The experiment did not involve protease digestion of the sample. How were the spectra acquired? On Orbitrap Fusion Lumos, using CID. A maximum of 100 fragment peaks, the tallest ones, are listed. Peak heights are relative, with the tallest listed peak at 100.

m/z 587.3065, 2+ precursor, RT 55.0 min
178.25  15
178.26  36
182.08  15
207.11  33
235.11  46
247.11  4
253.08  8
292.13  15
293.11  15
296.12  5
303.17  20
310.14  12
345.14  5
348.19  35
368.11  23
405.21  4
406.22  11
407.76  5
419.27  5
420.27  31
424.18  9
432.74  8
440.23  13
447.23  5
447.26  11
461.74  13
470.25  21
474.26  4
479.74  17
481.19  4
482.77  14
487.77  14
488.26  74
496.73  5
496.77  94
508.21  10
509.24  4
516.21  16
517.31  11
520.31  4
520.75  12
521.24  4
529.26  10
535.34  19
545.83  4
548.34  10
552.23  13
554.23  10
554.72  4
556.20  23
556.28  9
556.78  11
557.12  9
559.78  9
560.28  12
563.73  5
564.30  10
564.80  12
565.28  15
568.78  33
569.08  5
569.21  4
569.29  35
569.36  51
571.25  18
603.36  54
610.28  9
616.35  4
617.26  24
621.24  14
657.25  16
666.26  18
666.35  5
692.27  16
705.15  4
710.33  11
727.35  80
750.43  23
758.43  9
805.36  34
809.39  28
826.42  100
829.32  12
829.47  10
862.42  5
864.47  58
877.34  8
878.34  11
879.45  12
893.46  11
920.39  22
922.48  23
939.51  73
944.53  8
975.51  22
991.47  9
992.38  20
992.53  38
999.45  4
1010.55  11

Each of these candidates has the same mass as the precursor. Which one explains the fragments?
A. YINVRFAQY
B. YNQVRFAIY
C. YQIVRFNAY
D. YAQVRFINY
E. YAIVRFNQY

E
b and y ions matched: 7 for A, 6 for B, 6 for C, 9 for D and 18 for E.

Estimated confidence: firm, 99%
Peak labels: y6 826.42; b8++ 496.77; y5 727.35; b8-NH3++ 488.26; y7 939.51; b7 864.47; b5 603.36; b2 235.11; b8 992.53; b3 348.19; a2 207.11; y6-NH3 809.39; y7-NH3 922.48; b6 750.43; b8-NH3 975.51; y7++ 470.25; y4 571.25; y1 182.08; y2-H2O 292.13; y2-NH3 293.11; b8-H2O++ 487.77; y7-NH3++ 461.74; y2 310.14; y8 1010.55; y5-NH3 710.33; b4 447.26; y4-NH3 554.23; y3 424.18; b7++ 432.74; a4 419.27